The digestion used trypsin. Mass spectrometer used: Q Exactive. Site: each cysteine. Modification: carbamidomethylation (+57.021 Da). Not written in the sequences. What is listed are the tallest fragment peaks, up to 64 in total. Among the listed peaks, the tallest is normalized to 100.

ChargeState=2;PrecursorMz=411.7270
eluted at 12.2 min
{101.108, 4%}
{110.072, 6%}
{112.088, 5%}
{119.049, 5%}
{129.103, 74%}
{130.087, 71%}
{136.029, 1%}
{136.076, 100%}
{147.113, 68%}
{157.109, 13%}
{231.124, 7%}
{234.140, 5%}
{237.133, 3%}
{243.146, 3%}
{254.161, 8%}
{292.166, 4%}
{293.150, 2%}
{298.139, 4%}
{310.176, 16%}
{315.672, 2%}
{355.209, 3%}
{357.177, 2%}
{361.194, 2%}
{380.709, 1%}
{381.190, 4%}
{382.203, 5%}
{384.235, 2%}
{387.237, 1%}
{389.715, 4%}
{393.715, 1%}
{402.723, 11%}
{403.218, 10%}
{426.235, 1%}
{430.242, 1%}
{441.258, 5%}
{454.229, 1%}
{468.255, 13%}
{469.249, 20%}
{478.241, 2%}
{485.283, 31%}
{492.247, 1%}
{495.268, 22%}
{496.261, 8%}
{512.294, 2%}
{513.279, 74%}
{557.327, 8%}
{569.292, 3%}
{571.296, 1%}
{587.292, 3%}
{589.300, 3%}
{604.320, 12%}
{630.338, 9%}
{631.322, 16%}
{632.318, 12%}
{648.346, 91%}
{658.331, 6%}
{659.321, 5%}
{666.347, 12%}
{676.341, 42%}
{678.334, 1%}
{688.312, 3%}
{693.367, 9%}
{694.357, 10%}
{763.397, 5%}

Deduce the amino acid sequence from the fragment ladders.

Converting the precursor at m/z 411.7270 (2+) to neutral mass gives 821.439 Da.

Beginning at water plus a proton (19.018), read the y ions from the C-terminus:
y1 147.113: +128.095 = K
y2 310.176: +163.063 = Y
y ion 569.292: +259.116 = a gap consistent with C(+57.02) + V, or K + M, or M + Q
y ion 666.347: +97.055 = P
From the end of the y ladder to the whole peptide (MH+): 156.10 = R

The b series is read from the N-terminus and starts from a proton (1.007):
b2 254.161: +253.154 = a gap consistent with P + R
b3 355.209: +101.048 = T
b5 513.279: +158.070 = a gap consistent with A + S, or G + T
b6 676.341: +163.062 = Y
From the final b ion to the full peptide (MH+, water subtracted): 128.10 = K

Partial sequence: RPT<gap 158.070>YK.

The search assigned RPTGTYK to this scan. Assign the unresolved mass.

Gap 158.070 -> GT (158.069)
Total: 821.440 Da calculated, 821.439 Da from the precursor.

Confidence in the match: 0.98
Assigned peaks:
  136.076 immonium Y
  648.346 a6+
  513.279 b5+
  129.103 y1-H2O+
  130.087 y1-NH3+
  147.113 y1+
  676.341 b6+
  485.283 a5+
  495.268 b5-H2O+
  310.176 y2+
  666.347 y6+
  402.723 precursor-H2O++
  403.218 precursor-NH3++
  254.161 b2+
  658.331 b6-H2O+
  659.321 b6-NH3+
  112.088 immonium R-NH3
  101.108 immonium K
  292.166 y2-H2O+
  355.209 b3+
  237.133 b2-NH3+
  569.292 y5+
  293.150 y2-NH3+
  357.177 int PTGT